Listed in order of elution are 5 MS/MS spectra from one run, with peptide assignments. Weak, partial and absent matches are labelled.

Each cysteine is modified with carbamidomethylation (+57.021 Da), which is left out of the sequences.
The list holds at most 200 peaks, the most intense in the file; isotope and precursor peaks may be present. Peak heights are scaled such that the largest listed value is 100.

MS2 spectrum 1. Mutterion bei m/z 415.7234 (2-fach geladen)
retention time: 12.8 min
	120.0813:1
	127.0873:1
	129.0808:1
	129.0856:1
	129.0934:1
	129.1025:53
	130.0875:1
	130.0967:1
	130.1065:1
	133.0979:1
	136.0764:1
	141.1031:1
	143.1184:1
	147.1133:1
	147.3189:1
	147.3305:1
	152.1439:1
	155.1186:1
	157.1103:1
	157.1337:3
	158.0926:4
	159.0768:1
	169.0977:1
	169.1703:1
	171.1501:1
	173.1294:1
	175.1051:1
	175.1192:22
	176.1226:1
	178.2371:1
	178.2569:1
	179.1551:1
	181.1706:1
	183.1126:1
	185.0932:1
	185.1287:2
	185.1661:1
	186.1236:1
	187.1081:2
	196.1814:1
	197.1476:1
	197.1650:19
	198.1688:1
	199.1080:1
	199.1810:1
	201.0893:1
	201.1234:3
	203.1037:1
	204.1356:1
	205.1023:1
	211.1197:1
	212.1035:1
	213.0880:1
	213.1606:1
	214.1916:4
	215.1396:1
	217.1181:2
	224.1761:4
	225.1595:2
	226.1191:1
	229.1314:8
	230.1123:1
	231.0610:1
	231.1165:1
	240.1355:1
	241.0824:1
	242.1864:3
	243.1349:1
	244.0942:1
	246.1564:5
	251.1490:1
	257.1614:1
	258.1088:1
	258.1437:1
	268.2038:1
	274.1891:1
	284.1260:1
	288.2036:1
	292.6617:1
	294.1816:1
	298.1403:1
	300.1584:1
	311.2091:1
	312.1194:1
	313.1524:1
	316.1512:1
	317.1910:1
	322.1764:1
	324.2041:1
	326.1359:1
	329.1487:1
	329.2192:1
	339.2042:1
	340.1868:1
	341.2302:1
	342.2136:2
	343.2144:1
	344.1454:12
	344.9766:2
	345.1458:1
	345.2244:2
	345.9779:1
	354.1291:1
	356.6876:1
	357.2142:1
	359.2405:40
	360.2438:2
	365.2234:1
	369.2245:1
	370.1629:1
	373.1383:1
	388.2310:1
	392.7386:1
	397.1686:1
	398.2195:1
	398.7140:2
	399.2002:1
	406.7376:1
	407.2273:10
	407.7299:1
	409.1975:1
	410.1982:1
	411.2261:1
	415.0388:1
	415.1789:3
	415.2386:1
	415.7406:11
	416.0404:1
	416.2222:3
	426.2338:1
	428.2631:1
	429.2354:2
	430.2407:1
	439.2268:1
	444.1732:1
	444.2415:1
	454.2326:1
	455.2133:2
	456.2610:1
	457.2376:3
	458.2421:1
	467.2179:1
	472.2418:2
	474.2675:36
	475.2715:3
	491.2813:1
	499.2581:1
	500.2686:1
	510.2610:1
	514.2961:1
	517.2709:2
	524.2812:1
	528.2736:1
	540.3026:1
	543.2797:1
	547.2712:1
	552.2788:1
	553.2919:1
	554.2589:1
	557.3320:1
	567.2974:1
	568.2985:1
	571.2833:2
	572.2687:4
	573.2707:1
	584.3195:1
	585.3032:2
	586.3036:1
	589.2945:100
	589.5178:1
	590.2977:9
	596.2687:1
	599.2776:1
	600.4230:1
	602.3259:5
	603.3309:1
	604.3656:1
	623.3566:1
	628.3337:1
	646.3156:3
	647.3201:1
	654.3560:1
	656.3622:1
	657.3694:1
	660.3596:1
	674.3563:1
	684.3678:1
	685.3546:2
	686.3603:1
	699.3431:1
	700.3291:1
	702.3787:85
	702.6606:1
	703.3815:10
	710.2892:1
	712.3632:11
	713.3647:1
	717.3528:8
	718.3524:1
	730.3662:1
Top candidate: LAGDDLAR
Estimated confidence: 60%
Also possible: LADGDLAR (15%)
Two adjacent residues could be the other way round.
Labelled peaks, assuming the first: 157.11 (y1-H2O), 157.13 (a2), 158.09 (y1-NH3), 175.12 (y1), 176.12 (y1 isotope), 185.13 (b2), 229.13 (y2-NH3), 231.06 (internal DD), 244.09 (internal AGD), 246.16 (y2), 300.16 (internal DLA), 341.23 (y3-H2O), 342.21 (y3-NH3), 343.21 (y3-NH3 isotope), 344.15 (internal DDL), 345.15 (internal DDL isotope), 359.24 (y3), 360.24 (y3 isotope), 456.26 (y4-H2O), 457.24 (y4-NH3), 458.24 (y4-NH3 isotope), 474.27 (y4), 475.27 (y4 isotope), 571.28 (y5-H2O), 572.27 (y5-NH3), 573.27 (y5-NH3 isotope), 589.29 (y5), 590.30 (y5 isotope), 646.32 (y6), 647.32 (y6 isotope), 699.34 (y7-H2O), 700.33 (y7-NH3), 717.35 (y7), 718.35 (y7 isotope)

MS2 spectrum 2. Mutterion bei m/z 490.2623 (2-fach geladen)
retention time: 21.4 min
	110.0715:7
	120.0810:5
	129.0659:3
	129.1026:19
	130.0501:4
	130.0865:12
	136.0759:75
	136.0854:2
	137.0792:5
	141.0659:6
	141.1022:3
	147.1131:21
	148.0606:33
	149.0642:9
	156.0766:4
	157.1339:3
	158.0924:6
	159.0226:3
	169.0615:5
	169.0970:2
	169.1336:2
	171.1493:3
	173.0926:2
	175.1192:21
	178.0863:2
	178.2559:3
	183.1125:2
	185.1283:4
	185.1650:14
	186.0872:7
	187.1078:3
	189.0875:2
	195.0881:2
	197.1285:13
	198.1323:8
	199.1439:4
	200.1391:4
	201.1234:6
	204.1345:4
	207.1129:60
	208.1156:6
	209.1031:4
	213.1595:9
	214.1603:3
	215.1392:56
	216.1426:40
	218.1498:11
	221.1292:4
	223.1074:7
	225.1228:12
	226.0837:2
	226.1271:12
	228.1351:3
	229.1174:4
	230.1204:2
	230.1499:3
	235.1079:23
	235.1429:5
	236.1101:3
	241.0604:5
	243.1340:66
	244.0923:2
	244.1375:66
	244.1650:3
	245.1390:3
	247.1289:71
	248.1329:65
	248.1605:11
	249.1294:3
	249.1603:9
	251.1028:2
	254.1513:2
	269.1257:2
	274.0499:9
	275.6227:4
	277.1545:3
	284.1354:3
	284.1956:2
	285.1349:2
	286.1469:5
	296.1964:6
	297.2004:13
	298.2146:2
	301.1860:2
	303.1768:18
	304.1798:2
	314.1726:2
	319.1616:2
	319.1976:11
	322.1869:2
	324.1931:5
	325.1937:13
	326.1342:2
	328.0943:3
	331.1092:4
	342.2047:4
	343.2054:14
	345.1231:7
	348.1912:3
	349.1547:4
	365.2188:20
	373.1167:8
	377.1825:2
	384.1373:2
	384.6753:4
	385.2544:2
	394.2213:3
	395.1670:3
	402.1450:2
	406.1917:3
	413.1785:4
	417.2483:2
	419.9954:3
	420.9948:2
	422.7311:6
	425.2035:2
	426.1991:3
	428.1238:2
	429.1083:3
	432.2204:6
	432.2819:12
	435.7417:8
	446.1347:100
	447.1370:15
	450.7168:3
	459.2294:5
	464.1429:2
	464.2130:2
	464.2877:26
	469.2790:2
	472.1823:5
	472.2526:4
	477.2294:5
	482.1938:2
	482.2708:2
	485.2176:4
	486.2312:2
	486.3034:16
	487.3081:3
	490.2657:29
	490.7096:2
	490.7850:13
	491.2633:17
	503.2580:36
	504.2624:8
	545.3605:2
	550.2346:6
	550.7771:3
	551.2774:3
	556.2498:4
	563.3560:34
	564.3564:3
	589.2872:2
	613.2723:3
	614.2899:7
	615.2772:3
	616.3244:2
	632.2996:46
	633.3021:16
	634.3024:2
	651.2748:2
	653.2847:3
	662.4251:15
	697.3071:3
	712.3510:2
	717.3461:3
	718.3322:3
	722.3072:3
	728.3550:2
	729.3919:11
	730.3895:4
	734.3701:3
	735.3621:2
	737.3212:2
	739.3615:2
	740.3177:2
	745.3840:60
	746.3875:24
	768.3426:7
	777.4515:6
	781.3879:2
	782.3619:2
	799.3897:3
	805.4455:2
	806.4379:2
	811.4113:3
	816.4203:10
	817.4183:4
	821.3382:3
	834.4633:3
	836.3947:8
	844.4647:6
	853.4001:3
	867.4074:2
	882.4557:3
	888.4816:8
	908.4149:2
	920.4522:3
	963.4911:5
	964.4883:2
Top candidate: unknown

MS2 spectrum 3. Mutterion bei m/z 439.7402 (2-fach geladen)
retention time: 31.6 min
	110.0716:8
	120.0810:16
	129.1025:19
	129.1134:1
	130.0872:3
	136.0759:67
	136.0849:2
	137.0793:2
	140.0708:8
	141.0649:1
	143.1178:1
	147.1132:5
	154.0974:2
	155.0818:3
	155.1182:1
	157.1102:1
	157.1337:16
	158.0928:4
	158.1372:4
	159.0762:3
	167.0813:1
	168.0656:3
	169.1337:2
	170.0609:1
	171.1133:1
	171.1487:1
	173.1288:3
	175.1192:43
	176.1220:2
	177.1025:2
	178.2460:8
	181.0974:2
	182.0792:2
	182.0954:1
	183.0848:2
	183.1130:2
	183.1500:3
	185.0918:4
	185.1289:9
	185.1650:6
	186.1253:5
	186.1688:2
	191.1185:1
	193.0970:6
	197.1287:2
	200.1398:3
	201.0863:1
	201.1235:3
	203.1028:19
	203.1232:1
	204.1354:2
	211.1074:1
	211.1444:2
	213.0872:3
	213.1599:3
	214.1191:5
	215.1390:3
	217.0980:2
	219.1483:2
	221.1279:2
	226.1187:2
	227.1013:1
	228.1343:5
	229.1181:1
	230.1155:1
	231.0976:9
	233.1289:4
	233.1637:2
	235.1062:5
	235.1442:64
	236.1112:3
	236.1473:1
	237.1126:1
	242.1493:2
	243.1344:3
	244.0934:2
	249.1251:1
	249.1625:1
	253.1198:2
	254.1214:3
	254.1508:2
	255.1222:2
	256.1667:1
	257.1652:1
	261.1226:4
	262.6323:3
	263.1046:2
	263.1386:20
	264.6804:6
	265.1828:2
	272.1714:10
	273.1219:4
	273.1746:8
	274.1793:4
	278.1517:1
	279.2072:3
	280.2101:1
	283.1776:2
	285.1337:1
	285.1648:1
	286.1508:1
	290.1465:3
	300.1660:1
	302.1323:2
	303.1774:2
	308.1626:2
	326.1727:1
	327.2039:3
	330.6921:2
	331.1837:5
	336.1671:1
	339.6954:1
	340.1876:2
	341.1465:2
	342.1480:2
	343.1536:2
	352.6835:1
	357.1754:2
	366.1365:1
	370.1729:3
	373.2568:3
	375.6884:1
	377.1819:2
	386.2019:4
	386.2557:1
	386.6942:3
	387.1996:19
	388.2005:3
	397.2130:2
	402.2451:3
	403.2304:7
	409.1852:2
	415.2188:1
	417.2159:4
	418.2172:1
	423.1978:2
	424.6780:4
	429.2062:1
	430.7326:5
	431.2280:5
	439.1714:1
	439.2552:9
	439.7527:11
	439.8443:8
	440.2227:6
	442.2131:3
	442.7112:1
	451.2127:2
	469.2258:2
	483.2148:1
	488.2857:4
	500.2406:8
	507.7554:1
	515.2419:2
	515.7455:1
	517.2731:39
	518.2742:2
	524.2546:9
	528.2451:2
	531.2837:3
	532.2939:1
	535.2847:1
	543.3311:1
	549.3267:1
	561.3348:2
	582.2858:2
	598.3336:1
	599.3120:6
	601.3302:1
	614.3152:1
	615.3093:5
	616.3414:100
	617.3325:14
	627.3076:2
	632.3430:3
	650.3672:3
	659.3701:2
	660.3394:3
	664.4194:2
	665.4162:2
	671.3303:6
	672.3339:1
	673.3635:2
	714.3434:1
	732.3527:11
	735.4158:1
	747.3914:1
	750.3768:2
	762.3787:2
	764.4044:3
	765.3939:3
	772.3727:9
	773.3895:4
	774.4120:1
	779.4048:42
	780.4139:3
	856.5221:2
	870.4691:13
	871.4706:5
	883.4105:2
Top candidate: VYVNLDR
Estimated confidence: 98%
Calculated mass: 877.4658 Da
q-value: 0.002
Stretches of unproven order: none
Labelled peaks: 129.11 (imm(R)), 136.08 (imm(Y)), 137.08 (imm(Y) isotope), 157.11 (y1-H2O), 158.09 (y1-NH3), 175.12 (y1), 176.12 (y1 isotope), 186.13 (internal VN-CO), 200.14 (internal NL-CO), 201.12 (internal LD-CO), 214.12 (internal VN), 228.13 (internal NL), 229.12 (internal LD), 235.14 (a2), 236.15 (a2 isotope), 263.14 (b2), 273.12 (y2-NH3), 290.15 (y2), 327.20 (internal VNL), 377.18 (internal YVN), 386.20 (y3-NH3), 403.23 (y3), 430.73 (prec-H2O++), 431.23 (prec-NH3++), 517.27 (y4), 518.27 (y4 isotope), 598.33 (y5-H2O), 599.31 (y5-NH3), 616.34 (y5), 762.38 (y6-NH3), 779.40 (y6), 780.41 (y6 isotope)
Likely co-fragmented peptide: TEALETFHPDR [z=3] - 231.10 (b2), 302.13 (b3), 387.20 (y3), 415.22 (b4), 524.25 (y4), 671.33 (y5), 772.37 (y6)

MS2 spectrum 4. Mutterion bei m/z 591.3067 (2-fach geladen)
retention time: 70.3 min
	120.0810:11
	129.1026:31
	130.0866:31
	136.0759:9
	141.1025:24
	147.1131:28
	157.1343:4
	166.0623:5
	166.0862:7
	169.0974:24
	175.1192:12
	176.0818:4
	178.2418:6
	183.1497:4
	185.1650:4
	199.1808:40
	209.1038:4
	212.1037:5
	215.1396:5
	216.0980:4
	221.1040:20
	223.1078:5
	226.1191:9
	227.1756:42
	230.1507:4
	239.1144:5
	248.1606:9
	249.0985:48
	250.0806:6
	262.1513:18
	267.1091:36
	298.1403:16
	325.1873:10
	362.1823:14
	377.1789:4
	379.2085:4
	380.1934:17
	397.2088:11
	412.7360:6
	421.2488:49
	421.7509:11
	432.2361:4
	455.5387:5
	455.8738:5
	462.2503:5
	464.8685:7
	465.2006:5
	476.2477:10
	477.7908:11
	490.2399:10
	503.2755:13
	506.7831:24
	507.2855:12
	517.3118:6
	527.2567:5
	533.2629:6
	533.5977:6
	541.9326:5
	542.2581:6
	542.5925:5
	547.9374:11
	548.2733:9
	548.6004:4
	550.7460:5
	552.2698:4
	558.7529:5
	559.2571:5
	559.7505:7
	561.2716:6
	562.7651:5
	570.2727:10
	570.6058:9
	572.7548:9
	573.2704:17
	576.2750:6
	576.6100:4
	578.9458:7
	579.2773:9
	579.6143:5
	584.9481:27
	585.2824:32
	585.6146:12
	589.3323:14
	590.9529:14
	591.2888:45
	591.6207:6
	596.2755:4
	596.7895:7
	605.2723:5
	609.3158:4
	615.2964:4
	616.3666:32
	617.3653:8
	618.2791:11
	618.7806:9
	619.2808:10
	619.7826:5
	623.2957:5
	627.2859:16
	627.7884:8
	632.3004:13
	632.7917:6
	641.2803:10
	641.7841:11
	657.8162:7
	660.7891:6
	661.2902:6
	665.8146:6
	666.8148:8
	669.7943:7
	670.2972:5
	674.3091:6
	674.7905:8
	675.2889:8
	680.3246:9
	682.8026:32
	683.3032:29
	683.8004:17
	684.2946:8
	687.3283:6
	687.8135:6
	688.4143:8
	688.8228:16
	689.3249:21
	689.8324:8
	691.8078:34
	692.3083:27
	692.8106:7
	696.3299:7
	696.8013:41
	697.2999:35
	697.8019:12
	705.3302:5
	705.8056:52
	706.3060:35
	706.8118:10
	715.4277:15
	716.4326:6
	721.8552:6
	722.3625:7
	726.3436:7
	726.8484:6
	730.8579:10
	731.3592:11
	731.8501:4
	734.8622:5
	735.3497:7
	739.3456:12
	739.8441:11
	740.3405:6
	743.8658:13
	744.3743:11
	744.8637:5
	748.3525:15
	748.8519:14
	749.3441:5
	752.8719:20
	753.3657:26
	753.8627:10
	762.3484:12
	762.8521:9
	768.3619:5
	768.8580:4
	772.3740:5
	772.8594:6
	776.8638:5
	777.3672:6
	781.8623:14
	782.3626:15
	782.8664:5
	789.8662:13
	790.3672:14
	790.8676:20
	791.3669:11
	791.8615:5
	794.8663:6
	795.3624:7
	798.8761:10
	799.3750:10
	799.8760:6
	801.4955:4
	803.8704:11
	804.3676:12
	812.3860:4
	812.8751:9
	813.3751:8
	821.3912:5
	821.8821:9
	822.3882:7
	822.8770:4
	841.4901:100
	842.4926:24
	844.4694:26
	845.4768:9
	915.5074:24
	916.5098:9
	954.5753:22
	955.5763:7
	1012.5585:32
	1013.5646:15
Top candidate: unassigned

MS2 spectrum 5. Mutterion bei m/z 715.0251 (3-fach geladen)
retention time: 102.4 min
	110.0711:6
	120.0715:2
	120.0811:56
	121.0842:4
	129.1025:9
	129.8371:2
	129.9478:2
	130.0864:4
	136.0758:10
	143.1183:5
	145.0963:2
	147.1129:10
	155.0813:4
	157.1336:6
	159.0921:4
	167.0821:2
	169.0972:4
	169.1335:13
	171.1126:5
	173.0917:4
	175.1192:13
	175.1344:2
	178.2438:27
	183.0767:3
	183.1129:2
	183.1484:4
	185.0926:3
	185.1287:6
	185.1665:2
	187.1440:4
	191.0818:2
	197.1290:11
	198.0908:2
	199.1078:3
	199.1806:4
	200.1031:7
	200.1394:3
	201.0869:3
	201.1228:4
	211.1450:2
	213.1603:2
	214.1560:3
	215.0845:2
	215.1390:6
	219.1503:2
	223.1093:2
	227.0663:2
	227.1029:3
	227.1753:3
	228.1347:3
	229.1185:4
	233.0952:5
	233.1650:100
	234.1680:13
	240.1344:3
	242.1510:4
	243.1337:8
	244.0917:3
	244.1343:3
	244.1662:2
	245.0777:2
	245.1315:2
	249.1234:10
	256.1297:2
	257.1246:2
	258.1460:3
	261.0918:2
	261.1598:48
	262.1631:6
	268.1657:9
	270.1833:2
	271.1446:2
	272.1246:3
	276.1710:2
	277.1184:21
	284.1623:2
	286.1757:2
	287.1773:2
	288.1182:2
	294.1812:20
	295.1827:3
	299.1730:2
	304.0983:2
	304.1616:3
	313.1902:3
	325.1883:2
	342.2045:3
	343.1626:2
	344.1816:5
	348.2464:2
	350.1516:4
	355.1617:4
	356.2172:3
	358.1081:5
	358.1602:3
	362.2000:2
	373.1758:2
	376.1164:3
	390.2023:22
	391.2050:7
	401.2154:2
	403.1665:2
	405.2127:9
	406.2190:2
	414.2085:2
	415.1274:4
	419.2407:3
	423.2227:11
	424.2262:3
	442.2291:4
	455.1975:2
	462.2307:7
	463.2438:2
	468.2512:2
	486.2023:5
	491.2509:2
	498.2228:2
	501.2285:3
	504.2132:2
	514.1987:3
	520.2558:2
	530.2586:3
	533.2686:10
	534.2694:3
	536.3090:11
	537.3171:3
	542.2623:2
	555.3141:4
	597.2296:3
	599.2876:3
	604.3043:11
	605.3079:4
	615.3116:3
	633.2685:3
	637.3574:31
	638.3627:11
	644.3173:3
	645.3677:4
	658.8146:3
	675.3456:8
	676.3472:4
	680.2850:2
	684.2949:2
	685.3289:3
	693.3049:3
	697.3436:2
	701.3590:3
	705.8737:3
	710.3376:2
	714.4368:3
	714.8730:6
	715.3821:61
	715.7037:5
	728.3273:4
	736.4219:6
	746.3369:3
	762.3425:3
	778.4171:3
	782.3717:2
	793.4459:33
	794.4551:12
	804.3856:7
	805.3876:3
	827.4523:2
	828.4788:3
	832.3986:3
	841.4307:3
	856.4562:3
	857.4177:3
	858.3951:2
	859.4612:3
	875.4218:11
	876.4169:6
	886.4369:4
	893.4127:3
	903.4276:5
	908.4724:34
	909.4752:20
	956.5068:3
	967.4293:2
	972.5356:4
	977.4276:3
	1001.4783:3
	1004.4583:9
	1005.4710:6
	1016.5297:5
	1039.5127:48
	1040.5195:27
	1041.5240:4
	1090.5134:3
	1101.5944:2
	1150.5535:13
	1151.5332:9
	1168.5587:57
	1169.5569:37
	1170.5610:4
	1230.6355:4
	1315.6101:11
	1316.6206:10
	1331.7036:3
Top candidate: AQLELLEDQVEAEAAATADR
Estimated confidence: 90%
Calculated mass: 2142.0441 Da
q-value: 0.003
Protein: DivIVA (Moth_0862, Q2RK60)
Location: 137-156
Stretches of unproven order: A1-Q2, L6-V10, T17-D19
Labelled peaks: 175.12 (y1), 183.08 (b2-NH3), 200.10 (b2), 313.19 (b3), 442.23 (b4), 462.23 (y4), 533.27 (y5), 534.27 (y5 isotope), 555.31 (b5), 604.30 (y6), 605.31 (y6 isotope), 675.35 (y7), 676.35 (y7 isotope), 804.39 (y8), 805.39 (y8 isotope), 857.42 (y9-H2O), 858.40 (y9-NH3), 875.42 (y9), 1004.46 (y10)
Likely co-fragmented peptide: LFEMDGVTLEFK [z=2] - 147.11 (y1), 261.16 (b2), 294.18 (y2), 390.20 (b3), 423.22 (y3), 536.31 (y4), 637.36 (y5), 736.42 (y6), 793.45 (y7), 893.41 (b8), 908.47 (y8), 1039.51 (y9), 1168.56 (y10)

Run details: Biological source: Moorella thermoacetica ATCC 39073. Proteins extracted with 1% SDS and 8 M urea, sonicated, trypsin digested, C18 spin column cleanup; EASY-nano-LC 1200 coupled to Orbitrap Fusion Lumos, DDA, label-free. Experimental condition: strain: ATCC 39073. The proteins underwent trypsin digestion. Instrument: Orbitrap Fusion Lumos (fragmentation by HCD).